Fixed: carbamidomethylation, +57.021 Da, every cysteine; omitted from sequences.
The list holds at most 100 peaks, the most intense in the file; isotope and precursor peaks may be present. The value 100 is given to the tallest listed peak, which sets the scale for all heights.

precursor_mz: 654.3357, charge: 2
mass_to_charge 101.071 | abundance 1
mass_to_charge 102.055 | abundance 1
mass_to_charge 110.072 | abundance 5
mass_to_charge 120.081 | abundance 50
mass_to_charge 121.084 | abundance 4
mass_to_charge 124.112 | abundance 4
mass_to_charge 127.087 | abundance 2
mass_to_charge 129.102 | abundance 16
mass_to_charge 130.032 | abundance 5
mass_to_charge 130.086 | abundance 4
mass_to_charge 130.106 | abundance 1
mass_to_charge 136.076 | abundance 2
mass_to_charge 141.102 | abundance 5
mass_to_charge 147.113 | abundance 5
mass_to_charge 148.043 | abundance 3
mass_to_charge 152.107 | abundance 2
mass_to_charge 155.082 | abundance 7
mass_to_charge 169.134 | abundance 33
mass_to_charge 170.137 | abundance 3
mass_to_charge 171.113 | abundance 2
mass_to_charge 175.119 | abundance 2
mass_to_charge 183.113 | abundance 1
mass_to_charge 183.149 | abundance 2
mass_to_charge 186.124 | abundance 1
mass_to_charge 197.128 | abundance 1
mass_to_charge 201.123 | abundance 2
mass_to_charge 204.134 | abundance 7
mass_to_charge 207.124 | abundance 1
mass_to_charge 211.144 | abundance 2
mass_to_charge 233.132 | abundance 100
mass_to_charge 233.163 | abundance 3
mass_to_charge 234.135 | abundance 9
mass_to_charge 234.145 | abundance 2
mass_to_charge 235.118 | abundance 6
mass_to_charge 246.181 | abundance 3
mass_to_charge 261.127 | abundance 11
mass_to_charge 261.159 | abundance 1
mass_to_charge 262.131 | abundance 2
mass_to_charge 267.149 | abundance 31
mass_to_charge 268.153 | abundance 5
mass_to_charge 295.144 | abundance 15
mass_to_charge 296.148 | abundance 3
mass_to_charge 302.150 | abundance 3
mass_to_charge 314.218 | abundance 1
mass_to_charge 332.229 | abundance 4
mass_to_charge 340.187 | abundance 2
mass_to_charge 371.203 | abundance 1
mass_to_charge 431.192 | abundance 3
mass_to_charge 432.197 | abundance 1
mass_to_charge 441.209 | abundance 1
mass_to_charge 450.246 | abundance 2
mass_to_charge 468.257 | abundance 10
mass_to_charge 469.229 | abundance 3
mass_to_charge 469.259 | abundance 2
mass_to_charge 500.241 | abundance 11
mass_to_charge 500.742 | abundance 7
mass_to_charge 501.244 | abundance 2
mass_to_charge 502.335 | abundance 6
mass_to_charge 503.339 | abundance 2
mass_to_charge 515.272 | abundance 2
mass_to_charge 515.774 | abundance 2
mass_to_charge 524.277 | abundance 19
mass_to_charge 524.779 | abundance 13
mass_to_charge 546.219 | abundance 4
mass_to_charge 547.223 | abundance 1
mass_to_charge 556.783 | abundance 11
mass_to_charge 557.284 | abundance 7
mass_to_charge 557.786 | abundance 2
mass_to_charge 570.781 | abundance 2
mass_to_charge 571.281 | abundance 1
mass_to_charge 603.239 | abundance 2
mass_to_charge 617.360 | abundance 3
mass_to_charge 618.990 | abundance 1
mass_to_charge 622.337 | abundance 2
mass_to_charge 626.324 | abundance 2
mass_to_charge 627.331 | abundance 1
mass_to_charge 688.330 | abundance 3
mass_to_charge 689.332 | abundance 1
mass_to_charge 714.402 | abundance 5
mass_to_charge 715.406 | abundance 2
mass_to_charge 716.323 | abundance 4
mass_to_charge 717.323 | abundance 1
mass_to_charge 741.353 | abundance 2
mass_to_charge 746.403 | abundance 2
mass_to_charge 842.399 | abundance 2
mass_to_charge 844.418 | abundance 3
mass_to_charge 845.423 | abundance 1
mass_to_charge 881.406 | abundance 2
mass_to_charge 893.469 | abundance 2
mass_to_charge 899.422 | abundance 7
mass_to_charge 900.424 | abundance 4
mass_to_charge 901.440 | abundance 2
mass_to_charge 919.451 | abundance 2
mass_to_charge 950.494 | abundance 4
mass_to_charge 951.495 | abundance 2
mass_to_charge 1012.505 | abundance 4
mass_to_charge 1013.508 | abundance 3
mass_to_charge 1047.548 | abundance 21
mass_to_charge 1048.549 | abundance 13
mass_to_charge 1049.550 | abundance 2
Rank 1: M[+15.9949]IPGFEDGIKGK (prob. 99%)
PTMs: oxidation on M1 | Calculated mass: 1306.6591 Da | Error: -1.7 ppm | Bonds covered: 9 of 11 | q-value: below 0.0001 | Organism: Aliivibrio salmonicida | Neutral mass: 1306.657 Da
Peak labels:
y1: 147.113
y2: 204.134
y3: 332.229
y5: 502.335
y6: 617.360
y7: 746.403
y8: 893.469
y9: 950.494
y10: 1047.548
y10²⁺: 524.277
b2: 261.127
y1-H2O: 129.102
y1-NH3: 130.086
y2-H2O: 186.124
y3-H2O: 314.218
y10-H2O²⁺: 515.272
b2-CH4SO: 197.128
a2: 233.132
parent-CH4SO²⁺: 622.337
PG-CO internal: 127.087
PG internal: 155.082
GI internal: 171.113
IP-CO internal: 183.149
IP internal: 211.144
PGF internal: 302.150
PGFE internal: 431.192
PGFED internal: 546.219
PGFEDG internal: 603.239
imm. E: 102.055
imm. F: 120.081
imm. F 13C: 121.084
y1-H2O 13C: 130.106
a2 13C: 234.135
b2 13C: 262.131
PGFE internal 13C: 432.197
y5 13C: 503.339
y10-H2O²⁺ 13C: 515.774
y10²⁺ 13C: 524.779
PGFED internal 13C: 547.223
y9 13C: 951.495
y10 13C: 1048.549
y10 13C2: 1049.550

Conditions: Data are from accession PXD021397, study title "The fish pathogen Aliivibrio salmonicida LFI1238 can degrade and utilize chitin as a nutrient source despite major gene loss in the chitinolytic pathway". The analysed material came from Aliivibrio salmonicida LFI1238. Conditions of this sample: strain: LFI1238; medium: minimal medium with 1% beta-chitin as sole carbon source; time: mid-exponential phase. Digestion: trypsin. Instrument = Q Exactive; fragmentation = HCD.